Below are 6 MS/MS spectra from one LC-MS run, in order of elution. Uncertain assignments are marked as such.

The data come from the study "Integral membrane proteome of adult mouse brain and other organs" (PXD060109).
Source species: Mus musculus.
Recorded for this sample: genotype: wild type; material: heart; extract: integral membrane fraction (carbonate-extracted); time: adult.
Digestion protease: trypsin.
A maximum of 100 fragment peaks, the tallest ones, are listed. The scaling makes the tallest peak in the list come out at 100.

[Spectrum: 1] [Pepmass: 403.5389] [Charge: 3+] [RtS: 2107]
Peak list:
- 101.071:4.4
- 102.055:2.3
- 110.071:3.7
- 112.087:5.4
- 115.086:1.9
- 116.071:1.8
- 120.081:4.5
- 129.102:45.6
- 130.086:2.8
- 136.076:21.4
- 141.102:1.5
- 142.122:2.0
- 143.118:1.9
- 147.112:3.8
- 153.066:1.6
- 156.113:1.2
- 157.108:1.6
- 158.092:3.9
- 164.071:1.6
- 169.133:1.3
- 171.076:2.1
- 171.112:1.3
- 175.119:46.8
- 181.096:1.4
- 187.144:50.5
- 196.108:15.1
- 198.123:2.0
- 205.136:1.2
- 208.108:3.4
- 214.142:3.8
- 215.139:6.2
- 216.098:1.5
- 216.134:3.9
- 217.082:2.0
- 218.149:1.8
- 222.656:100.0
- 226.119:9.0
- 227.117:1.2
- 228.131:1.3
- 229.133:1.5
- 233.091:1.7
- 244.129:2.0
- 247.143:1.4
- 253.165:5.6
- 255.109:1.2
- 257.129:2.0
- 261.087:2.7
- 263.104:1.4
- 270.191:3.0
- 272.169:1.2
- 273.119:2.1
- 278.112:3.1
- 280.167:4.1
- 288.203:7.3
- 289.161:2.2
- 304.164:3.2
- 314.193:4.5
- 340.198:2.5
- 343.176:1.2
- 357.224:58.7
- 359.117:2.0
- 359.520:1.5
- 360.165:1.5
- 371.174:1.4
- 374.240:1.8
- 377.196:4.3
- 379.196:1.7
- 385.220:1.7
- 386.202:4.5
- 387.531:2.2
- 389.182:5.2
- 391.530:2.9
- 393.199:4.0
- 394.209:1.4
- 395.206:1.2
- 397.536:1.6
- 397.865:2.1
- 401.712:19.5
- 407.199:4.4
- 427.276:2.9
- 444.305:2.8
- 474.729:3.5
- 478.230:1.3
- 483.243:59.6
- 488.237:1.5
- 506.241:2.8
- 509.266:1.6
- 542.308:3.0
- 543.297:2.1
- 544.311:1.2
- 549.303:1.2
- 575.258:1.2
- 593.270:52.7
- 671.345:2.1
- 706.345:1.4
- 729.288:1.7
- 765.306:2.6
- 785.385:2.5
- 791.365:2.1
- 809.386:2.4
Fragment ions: {"175.119": "y1 +R", "444.305": "y3 +IR", "222.656": "y3++", "280.167": "y4++ +D", "401.712": "y6++ +NE", "483.243": "y7++ +Y", "244.129": "b2 +[+27.9949]-SK", "765.306": "b6", "157.108": "y1-H2O", "158.092": "y1-NH3", "314.193": "y2-NH3", "427.276": "y3-NH3", "214.142": "y3-NH3++", "542.308": "y4-NH3", "671.345": "y5-NH3", "785.385": "y6-NH3", "393.199": "y6-NH3++", "474.729": "y7-NH3++", "226.119": "b2-H2O", "389.182": "b3-H2O", "216.134": "a2", "379.196": "a3", "397.536": "parent-H2O+++", "397.865": "parent-NH3+++", "270.191": "int. IR", "278.112": "int. YN", "359.117": "int. NED", "385.220": "int. DIR", "102.055": "Imm-E", "112.087": "Imm-R-NH3", "136.076": "Imm-Y"}
Peptide candidates:
* [+27.9949]-SKYNEDIRR: 0.65
* S[+27.9949]KYNEDIRR: 0.25
The site of the modification is ambiguous.
Organism: Mus musculus

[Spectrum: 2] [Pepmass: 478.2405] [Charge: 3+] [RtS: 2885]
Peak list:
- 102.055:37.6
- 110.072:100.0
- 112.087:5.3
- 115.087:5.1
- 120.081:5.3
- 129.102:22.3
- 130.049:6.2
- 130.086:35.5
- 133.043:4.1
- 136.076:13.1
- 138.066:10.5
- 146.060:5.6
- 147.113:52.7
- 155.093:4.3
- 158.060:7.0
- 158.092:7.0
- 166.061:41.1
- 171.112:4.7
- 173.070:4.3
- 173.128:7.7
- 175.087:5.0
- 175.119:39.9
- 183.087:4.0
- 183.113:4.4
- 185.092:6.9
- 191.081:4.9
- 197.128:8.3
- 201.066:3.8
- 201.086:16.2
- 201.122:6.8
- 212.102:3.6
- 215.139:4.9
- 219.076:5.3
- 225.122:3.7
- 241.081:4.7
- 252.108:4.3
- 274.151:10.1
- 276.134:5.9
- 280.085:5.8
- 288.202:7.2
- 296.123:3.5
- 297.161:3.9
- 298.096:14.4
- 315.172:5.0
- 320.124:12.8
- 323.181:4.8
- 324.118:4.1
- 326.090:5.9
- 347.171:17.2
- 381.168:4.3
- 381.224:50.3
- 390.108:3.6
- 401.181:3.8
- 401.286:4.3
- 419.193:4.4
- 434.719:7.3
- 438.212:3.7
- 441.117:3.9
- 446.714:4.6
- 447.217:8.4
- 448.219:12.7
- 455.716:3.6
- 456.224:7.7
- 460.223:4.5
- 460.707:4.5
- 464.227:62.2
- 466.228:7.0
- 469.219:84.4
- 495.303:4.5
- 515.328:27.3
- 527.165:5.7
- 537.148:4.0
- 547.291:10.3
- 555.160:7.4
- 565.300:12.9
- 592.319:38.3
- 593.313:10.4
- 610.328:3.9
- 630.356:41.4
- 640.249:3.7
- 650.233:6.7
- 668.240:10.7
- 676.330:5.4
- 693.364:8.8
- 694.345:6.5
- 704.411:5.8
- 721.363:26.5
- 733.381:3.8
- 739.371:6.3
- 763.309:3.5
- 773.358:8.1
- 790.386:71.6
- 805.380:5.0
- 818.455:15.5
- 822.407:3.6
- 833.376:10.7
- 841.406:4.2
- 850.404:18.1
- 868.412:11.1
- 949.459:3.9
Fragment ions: {"147.113": "y1 +K", "466.228": "y3 +TW[+31.9898]", "565.300": "y4 +V", "694.345": "y5 +E", "469.219": "y7++ +NE", "610.328": "b5", "739.371": "b6 +E", "868.412": "b7 +E", "434.719": "b7++", "129.102": "y1-H2O", "130.086": "y1-NH3", "347.171": "y2-H2O", "448.219": "y3-H2O", "547.291": "y4-H2O", "274.151": "y4-H2O++", "676.330": "y5-H2O", "805.380": "y6-H2O", "460.707": "y7-NH3++", "225.122": "b2-H2O", "381.224": "b3-H2O", "592.319": "b5-H2O", "593.313": "b5-NH3", "297.161": "b5-NH3++", "721.363": "b6-H2O", "850.404": "b7-H2O", "949.459": "b8-H2O", "102.055": "a1", "215.139": "a2", "401.181": "int. VTW[+31.9898]-H2O", "419.193": "int. VTW[+31.9898]", "112.087": "Imm-R-NH3"}
Peptide candidates:
* ELRPNEEVTW[+31.9898]K: 0.90
Mods: dioxidation on W10; Calculated monoisotopic mass: 1431.6994 Da; Organism: Mus musculus; Residues the ladder does not order: E1-P4, T9-W10

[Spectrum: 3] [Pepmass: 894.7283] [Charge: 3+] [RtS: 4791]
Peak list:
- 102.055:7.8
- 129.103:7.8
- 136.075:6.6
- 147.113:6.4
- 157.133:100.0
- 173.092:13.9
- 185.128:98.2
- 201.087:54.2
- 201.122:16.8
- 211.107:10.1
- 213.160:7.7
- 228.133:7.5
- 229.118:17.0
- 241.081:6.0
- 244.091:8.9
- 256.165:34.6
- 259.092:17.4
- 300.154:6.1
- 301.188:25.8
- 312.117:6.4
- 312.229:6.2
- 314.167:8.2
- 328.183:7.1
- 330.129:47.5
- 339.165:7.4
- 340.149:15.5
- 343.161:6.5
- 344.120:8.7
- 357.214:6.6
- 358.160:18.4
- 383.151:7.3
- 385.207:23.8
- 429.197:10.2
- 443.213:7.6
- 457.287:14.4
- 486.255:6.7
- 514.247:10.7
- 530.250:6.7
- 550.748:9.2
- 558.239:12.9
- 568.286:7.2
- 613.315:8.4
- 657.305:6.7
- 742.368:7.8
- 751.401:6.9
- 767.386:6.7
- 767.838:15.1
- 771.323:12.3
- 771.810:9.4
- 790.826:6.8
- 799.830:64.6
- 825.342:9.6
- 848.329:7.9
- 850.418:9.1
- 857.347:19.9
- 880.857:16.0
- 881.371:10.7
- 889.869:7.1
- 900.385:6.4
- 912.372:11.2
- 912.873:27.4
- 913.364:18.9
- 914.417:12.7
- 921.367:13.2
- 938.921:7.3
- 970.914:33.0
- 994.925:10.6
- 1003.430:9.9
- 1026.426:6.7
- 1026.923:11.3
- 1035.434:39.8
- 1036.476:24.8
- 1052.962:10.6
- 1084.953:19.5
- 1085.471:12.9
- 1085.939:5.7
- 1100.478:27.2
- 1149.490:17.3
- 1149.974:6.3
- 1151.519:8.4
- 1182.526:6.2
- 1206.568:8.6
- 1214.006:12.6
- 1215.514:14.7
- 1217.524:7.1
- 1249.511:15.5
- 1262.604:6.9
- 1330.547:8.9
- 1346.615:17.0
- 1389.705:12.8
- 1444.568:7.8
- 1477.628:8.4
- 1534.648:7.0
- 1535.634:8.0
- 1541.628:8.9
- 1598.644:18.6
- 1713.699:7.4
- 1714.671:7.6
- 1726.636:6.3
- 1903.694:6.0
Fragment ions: {"147.113": "y1 +K", "301.188": "y3 +PG", "457.287": "y4 +R", "751.401": "y6 +FM[+15.9949]", "914.417": "y7 +M[+31.9898]", "1100.478": "y9 +GE", "550.748": "y9++", "1215.514": "y10 +D", "1330.547": "y11 +D", "1444.568": "y12 +N", "1541.628": "y13 +P", "771.323": "y13++", "1598.644": "y14 +G", "799.830": "y14++", "1713.699": "y15 +D", "857.347": "y15++", "921.367": "y16++ +Q", "970.914": "y17++ +V", "1035.434": "y18++ +E", "1084.953": "y19++ +V", "1149.490": "y20++ +E", "1214.006": "y21++ +E", "1249.511": "y22++ +A", "185.128": "b2 +AL", "256.165": "b3 +A", "385.207": "b4 +E", "514.247": "b5 +E", "613.315": "b6 +V", "742.368": "b7 +E", "129.103": "y1-H2O", "850.418": "y7-CH4SO", "1026.426": "y8-NH3", "1151.519": "y10-CH4SO", "1477.628": "y13-CH4SO", "1534.648": "y14-CH4SO", "767.838": "y14-CH4SO++", "790.826": "y14-H2O++", "825.342": "y15-CH4SO++", "848.329": "y15-H2O++", "912.372": "y16-H2O++", "912.873": "y16-NH3++", "1003.430": "y18-CH4SO++", "1026.923": "y18-NH3++", "1052.962": "y19-CH4SO++", "1217.524": "y22-CH4SO++", "157.133": "a2", "357.214": "a4", "486.255": "a5", "173.092": "int. AE-CO", "201.087": "int. AE", "201.122": "int. EV-CO", "211.107": "int. EV-H2O", "228.133": "int. VQ", "229.118": "int. EV", "241.081": "int. EE-H2O", "244.091": "int. QD", "259.092": "int. EE", "312.117": "int. AEE-H2O", "330.129": "int. AEE", "340.149": "int. EEV-H2O", "343.161": "int. VQD", "358.160": "int. EEV", "429.197": "int. AEEV", "443.213": "int. LAEE", "102.055": "Imm-E"}
Peptide candidates:
* ALAEEVEVQDGPNDDGEM[+31.9898]FM[+15.9949]RPGK: 0.90
Mods: dioxidation on M18 and oxidation on M20; Calculated monoisotopic mass: 2681.1585 Da; Organism: Mus musculus; Residues the ladder does not order: A1-L2, G16-E17, F19-M20, P22-G23

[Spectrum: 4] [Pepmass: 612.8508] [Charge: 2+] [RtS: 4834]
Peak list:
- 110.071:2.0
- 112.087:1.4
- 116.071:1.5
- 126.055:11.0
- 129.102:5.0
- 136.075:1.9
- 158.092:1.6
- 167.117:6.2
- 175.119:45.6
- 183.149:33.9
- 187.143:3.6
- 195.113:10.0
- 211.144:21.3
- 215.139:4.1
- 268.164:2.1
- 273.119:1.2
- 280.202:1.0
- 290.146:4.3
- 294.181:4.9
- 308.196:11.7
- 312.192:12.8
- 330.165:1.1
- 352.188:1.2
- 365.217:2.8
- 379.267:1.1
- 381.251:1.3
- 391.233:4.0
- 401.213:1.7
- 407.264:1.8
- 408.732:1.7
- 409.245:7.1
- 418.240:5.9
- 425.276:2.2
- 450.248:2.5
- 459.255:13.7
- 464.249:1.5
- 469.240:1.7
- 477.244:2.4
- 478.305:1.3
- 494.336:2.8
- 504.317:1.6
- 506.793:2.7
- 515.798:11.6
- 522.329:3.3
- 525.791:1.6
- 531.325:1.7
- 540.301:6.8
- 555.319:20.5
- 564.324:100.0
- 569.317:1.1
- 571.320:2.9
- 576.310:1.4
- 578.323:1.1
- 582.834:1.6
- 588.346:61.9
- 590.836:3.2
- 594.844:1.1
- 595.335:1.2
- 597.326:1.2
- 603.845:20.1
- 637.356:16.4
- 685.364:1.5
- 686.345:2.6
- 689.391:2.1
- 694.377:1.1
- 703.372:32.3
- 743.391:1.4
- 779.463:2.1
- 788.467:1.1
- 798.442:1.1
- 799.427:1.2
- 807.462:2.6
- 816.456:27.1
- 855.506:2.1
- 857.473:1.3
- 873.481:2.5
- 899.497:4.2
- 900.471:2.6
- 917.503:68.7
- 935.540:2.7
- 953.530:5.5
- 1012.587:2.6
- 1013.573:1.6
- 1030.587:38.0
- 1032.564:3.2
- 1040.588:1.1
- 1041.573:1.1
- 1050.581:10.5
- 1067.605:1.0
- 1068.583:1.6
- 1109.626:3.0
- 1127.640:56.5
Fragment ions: {"175.119": "y1 +R", "290.146": "y2 +D", "418.240": "y3 +K", "531.325": "y4 +I", "588.346": "y5 +G", "703.372": "y6 +D", "352.188": "y6++", "816.456": "y7 +L", "408.732": "y7++", "917.503": "y8 +T", "459.255": "y8++", "1030.587": "y9 +L", "515.798": "y9++", "1127.640": "y10 +P", "564.324": "y10++", "195.113": "b2 +PP", "308.196": "b3 +L", "409.245": "b4 +T", "522.329": "b5 +L", "637.356": "b6 +D", "694.377": "b7 +G", "807.462": "b8 +I", "1050.581": "b10 +KD", "525.791": "b10++", "158.092": "y1-NH3", "273.119": "y2-NH3", "401.213": "y3-NH3", "571.320": "y5-NH3", "685.364": "y6-H2O", "686.345": "y6-NH3", "798.442": "y7-H2O", "799.427": "y7-NH3", "899.497": "y8-H2O", "900.471": "y8-NH3", "450.248": "y8-H2O++", "506.793": "y9-H2O++", "1109.626": "y10-H2O", "555.319": "y10-H2O++", "391.233": "b4-H2O", "504.317": "b5-H2O", "1032.564": "b10-H2O", "167.117": "a2", "280.202": "a3", "381.251": "a4", "494.336": "a5", "779.463": "a8", "603.845": "parent-H2O++", "183.149": "int. PL-CO", "187.143": "int. LT-CO", "211.144": "int. PL", "215.139": "int. LT", "294.181": "int. PLT-H2O", "312.192": "int. PLT", "330.165": "int. TLD", "425.276": "int. PLTL", "540.301": "int. PLTLD", "597.326": "int. PLTLDG", "112.087": "Imm-R-NH3"}
Peptide candidates:
* PPLTLDGIKDR: 0.99
Mods: none; Calculated monoisotopic mass: 1223.6874 Da; Organism: Mus musculus; Residues the ladder does not order: none

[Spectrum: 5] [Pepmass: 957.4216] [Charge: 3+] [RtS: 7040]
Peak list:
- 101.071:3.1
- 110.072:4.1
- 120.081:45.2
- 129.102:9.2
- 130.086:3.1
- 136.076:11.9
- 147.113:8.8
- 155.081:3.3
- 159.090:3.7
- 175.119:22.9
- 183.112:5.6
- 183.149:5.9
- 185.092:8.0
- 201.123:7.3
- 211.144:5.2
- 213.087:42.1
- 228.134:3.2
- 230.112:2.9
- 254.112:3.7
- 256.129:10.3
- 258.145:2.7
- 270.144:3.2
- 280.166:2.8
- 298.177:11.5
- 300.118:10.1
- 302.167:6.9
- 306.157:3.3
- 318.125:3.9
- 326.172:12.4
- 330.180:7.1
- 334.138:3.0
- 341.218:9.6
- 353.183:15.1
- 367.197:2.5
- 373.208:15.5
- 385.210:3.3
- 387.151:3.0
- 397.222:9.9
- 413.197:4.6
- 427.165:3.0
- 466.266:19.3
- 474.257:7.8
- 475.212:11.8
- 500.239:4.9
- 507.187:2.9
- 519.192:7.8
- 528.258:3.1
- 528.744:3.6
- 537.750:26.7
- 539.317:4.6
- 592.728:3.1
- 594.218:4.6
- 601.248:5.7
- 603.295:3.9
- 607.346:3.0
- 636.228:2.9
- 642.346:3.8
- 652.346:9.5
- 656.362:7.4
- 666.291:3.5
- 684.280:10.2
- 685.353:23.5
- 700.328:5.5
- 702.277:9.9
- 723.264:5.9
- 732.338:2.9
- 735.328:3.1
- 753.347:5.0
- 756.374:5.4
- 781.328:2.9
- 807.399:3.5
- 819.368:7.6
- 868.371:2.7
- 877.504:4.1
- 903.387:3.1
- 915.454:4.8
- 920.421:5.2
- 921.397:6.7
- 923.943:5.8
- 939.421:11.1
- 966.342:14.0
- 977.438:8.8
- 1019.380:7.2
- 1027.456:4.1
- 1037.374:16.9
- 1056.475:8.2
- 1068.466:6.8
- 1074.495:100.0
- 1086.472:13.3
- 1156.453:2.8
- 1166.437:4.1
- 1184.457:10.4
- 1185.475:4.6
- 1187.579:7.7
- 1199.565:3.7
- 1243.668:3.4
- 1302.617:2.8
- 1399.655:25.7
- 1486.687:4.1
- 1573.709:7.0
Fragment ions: {"147.113": "y1 +K", "373.208": "y3 +PE", "474.257": "y4 +T", "603.295": "y5 +E", "732.338": "y6 +E", "819.368": "y7 +S", "920.421": "y8 +T", "977.438": "y9 +G", "1074.495": "y10 +P", "537.750": "y10++", "1187.579": "y11 +I", "1302.617": "y12 +D", "1399.655": "y13 +P", "700.328": "y13++", "1486.687": "y14 +S", "1573.709": "y15 +S", "185.092": "b2 +SP", "594.218": "b5 +S[+79.9663]LE", "723.264": "b6 +E", "966.342": "b9 +GAD", "1037.374": "b10 +A", "1184.457": "b11 +F", "129.102": "y1-H2O", "130.086": "y1-NH3", "258.145": "y2-H2O", "903.387": "y8-NH3", "1056.475": "y10-H2O", "528.744": "y10-H2O++", "735.328": "y14-NH3++", "254.112": "b3-H3PO4", "367.197": "b4-H3PO4", "753.347": "b8-H3PO4", "868.371": "b9-H3PO4", "939.421": "b10-H3PO4", "1019.380": "b10-H2O", "1086.472": "b11-H3PO4", "1166.437": "b11-H2O", "1199.565": "b12-H3PO4", "1156.453": "a11", "155.081": "int. PG", "183.112": "int. IS-H2O", "183.149": "int. IP-CO", "201.123": "int. IS", "211.144": "int. IP", "213.087": "int. PD", "256.129": "int. PGT", "300.118": "int. SPD", "326.172": "int. PDI", "334.138": "int. DAF", "385.210": "int. ISSP", "387.151": "int. EEGA", "507.187": "int. PS[+79.9663]LE", "601.248": "int. PGTSEE", "636.228": "int. PS[+79.9663]LEE", "120.081": "Imm-F"}
Peptide candidates:
* SPS[+79.9663]LEEGADAFISSPDIPGTSEETPEK: 0.65
* S[+79.9663]PSLEEGADAFISSPDIPGTSEETPEK: 0.25
The site of the modification is ambiguous.
Organism: Mus musculus

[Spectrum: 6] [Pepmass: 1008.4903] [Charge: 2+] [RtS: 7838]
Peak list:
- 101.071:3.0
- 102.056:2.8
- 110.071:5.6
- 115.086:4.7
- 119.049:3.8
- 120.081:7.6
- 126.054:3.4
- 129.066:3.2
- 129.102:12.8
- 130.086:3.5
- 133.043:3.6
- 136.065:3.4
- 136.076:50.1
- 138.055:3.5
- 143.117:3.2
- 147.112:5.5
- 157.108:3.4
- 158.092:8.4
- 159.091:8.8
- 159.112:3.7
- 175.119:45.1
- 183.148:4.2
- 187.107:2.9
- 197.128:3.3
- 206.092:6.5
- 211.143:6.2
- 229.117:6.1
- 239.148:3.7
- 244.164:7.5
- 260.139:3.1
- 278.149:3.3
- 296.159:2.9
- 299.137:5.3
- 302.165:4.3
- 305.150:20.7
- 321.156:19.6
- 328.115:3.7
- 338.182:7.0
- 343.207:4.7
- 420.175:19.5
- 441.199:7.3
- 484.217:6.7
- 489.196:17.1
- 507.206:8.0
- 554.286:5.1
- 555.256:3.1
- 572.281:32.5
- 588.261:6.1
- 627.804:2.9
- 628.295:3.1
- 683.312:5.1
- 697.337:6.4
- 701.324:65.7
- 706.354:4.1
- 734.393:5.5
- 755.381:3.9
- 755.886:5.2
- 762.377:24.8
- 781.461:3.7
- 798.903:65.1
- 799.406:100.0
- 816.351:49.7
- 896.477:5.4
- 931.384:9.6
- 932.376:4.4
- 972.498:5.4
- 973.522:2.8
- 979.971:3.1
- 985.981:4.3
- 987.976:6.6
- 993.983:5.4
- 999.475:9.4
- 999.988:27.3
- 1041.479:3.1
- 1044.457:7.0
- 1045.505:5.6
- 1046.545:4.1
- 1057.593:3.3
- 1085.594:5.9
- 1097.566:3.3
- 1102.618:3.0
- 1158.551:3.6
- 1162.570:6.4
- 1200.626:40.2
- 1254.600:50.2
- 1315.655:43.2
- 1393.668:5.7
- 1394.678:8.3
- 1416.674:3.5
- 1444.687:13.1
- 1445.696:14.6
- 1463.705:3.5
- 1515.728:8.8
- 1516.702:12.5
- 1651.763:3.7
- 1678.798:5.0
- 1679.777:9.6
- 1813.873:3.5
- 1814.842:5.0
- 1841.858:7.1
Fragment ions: {"175.119": "y1 +R", "338.182": "y2 +Y", "572.281": "y4 +AY", "701.324": "y5 +E", "816.351": "y6 +D", "931.384": "y7 +D", "1044.457": "y8 +L", "1254.600": "y10 +PL", "627.804": "y10++", "755.381": "y12++ +VR", "798.903": "y13++ +S", "305.150": "b2 +[+27.9949]-YL", "420.175": "b3 +D", "507.206": "b4 +S", "762.377": "b6 +VR", "1085.594": "b9 +PLL", "1200.626": "b10 +D", "1315.655": "b11 +D", "1444.687": "b12 +E", "1515.728": "b13 +A", "1678.798": "b14 +Y", "1841.858": "b15 +Y", "157.108": "y1-H2O", "158.092": "y1-NH3", "321.156": "y2-NH3", "484.217": "y3-NH3", "555.256": "y4-NH3", "683.312": "y5-H2O", "1393.668": "y11-NH3", "697.337": "y11-NH3++", "489.196": "b4-H2O", "588.261": "b5-H2O", "1813.873": "a15", "999.475": "parent-H2O++", "999.988": "parent-NH3++", "159.112": "int. SV-CO", "183.148": "int. PL-CO", "187.107": "int. SV", "211.143": "int. PL", "229.117": "int. LD", "343.207": "int. SVR", "102.056": "Imm-E", "136.076": "Imm-Y", "755.886": "y12++ M+1", "799.406": "y13++ M+1", "1394.678": "y11-NH3 M+1", "1445.696": "b12 M+1"}
Peptide candidates:
* [+27.9949]-YLDSVRPLLDDEAYYR: 0.85
Mods: formylation on the N-terminus; Calculated monoisotopic mass: 2014.9636 Da; Organism: Mus musculus; Residues the ladder does not order: Y1-L2, V5-R6, P7-L8